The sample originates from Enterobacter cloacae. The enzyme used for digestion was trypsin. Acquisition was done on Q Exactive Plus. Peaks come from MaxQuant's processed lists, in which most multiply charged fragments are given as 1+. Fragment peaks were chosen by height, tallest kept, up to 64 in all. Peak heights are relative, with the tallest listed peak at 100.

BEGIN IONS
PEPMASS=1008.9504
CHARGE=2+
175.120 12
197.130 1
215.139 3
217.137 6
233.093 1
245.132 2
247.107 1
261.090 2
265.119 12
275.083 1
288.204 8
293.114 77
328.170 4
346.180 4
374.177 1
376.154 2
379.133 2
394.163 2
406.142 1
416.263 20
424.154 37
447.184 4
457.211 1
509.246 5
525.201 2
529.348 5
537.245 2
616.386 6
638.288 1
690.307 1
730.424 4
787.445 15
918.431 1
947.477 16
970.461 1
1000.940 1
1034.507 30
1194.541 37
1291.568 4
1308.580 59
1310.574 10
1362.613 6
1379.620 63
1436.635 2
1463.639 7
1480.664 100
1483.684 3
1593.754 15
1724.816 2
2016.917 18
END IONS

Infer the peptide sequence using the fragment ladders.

Precursor: m/z 1008.9504; charge: 2+; neutral mass: 2015.886 Da.

For the y series, read from the C-terminus and start from water plus a proton (19.018):
y1 175.120: +156.102 = R
y2 288.204: +113.084 = L/I
y3 416.263: +128.059 = Q
y4 529.348: +113.085 = L/I
y6 730.424: +201.076 = tentatively N + S, order unknown
y7 787.445: +57.021 = G
y8 947.477: +160.032 = C(+57.02)
y9 1034.507: +87.030 = S
y10 1194.541: +160.034 = C(+57.02)
y11 1308.580: +114.039 = N
y12 1379.620: +71.040 = A
y13 1480.664: +101.044 = T
y14 1593.754: +113.090 = L/I
What is left from the last y ion to MH+: 423.14 = a stretch that the mass alone does not identify

Here is the b series, read from the N-terminus and starting from a proton (1.007):
b2 293.114: +292.107 = tentatively E + Y, order unknown
b3 424.154: +131.040 = M
b4 537.245: +113.091 = L/I
b5 638.288: +101.043 = T

Partial sequence: <gap 292.107>MLTANC[Carbamidomethyl]SC[Carbamidomethyl]G<gap 201.076>LQLR. Read L as L or I.

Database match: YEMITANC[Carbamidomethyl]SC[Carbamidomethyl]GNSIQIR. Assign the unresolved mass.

Gap 292.107 -> YE (292.106)
Gap 201.076 -> NS (201.075)
Peptide mass: 2015.886 Da (calculated).

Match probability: 0.99
Identified fragments: 1480.66 -> y13 | 293.11 -> b2 | 1379.62 -> y12 | 1308.58 -> y11 | 1194.54 -> y10 | 424.15 -> b3 | 1034.51 -> y9 | 416.26 -> y3 | 947.48 -> y8 | 787.45 -> y7 | 1593.75 -> y14 | 175.12 -> y1 | 265.12 -> a2 | 288.20 -> y2 | 1463.64 -> y13-NH3 | 217.14 -> MI-CO internal | 509.25 -> y9-NH3++ | 529.35 -> y4 | 346.18 -> MIT internal | 328.17 -> MIT-H2O internal | 730.42 -> y6 | 215.14 -> IT internal | 245.13 -> MI internal | 537.25 -> b4 | 261.09 -> EM internal | 690.31 -> y12++ | 638.29 -> b5 | 197.13 -> IT-H2O internal | 406.14 -> b3-H2O | 374.18 -> EMI internal | 275.08 -> NC[Carbamidomethyl] internal